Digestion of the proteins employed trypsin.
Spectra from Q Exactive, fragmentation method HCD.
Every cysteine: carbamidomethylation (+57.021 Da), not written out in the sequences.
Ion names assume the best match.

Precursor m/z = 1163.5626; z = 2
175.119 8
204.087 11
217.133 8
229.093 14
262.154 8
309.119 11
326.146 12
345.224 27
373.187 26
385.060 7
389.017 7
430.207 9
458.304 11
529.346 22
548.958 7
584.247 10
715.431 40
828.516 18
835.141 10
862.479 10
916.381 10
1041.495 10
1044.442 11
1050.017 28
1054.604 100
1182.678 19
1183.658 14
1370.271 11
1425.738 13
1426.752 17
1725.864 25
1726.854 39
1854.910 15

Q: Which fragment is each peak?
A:
- y1, 175.119
- y3, 345.224
- y4, 458.304
- y5, 529.346
- y6, 715.431
- y7, 828.516
- y9, 1054.604
- y10, 1182.678
- y12, 1425.738
- y15, 1725.864
- b2, 229.093
- b3, 326.146
- b3-17, 309.119
- b5-17, 584.247
- PFQ internal, 373.187
- PFQG internal, 430.207
- y12 isotope, 1426.752
- y15 isotope, 1726.854

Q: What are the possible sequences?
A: NNPFQGNENEQPEIWALGLR (99%)